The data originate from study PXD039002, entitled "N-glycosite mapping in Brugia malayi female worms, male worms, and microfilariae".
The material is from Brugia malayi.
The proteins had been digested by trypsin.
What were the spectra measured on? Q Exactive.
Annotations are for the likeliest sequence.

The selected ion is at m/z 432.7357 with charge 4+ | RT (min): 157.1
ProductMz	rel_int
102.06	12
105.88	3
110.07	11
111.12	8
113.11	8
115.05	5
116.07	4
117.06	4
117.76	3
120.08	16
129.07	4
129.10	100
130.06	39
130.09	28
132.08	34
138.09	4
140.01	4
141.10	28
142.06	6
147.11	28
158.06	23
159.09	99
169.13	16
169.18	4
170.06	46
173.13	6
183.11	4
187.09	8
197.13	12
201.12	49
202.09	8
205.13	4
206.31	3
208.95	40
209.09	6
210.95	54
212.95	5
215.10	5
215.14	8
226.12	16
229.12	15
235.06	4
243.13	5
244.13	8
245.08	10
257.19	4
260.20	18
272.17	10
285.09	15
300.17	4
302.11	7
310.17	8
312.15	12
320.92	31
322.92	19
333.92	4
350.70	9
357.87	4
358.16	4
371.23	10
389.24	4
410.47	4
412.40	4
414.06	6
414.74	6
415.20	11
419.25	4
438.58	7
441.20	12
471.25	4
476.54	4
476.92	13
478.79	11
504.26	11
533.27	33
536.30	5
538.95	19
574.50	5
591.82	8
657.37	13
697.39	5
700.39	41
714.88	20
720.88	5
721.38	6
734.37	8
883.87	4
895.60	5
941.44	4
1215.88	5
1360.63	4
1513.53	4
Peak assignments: {"147.11": "y1", "260.20": "y2", "389.24": "y3", "504.26": "y4", "700.39": "y6", "350.70": "y6^2", "414.74": "y7^2", "478.79": "y8^2", "536.30": "y9^2", "357.87": "y9^3", "657.37": "y11^2", "438.58": "y11^3", "714.88": "y12^2", "476.92": "y12^3", "538.95": "y13^3", "300.17": "b2", "415.20": "b3", "129.10": "y1-18", "130.09": "y1-17", "371.23": "y3-18", "591.82": "y10-18^2", "272.17": "a2", "312.15": "int(PVD)", "358.16": "int(DLE)", "441.20": "int(PVDE)", "102.06": "E immonium", "159.09": "W immonium"}
Putative peptide: IWDLEDKKPVDELK, very strong, 99%
Modified residues: none
Theoretical neutral mass: 1726.9142 Da
Precursor mass error: -0.3 ppm
Share of listed intensity explained: 41%
Bond coverage: 11 of 13
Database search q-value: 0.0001
Source protein: Small ribosomal subunit protein RACK1 (bma-rack-1, A0A0K0IYK9)